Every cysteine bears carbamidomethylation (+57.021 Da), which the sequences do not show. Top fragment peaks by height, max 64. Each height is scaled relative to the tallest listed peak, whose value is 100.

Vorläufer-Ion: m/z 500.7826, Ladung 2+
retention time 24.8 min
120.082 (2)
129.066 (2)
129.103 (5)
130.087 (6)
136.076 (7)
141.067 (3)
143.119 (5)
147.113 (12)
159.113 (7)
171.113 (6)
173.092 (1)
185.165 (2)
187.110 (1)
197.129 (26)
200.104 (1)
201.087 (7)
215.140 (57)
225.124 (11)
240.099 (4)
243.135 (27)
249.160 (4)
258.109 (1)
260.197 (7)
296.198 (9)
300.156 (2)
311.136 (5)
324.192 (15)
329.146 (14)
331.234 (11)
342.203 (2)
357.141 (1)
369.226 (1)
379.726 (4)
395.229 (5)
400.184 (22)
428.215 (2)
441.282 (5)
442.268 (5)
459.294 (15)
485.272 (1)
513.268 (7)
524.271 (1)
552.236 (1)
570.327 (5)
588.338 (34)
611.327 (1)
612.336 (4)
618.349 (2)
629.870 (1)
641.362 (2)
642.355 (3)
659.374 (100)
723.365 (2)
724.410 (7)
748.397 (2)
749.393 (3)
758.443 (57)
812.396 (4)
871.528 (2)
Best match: ELVAEQAIK - low, 45%; alternatively ELVAEQALK - low, 45%
The I/L forms fit the peaks equally well.
Precursor neutral mass: 999.551 Da
Peaks accounted for under the best match: y1-18 at 129.103, y1-17 at 130.087, int VA-28 at 143.119, y1 at 147.113, int VA at 171.113, int AE-28 at 173.092, int QA at 200.104, int AE at 201.087, a2 at 215.140, b2-18 at 225.124, int EQ-18 at 240.099, b2 at 243.135, int EQ at 258.109, y2 at 260.197, int VAE at 300.156, int AEQ-18 at 311.136, b3-18 at 324.192, int AEQ at 329.146, y3 at 331.234, b3 at 342.203, y7(2+) at 379.726, b4-18 at 395.229, int AEQA at 400.184, int VAEQ at 428.215, y4-18 at 441.282, y4-17 at 442.268, y4 at 459.294, b5-18 at 524.271, y5-18 at 570.327, y5 at 588.338, y6-18 at 641.362, y6 at 659.374, b7-18 at 723.365, y7 at 758.443, y8 at 871.528

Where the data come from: The sample was obtained from Homo sapiens. Ions fragmented via HCD.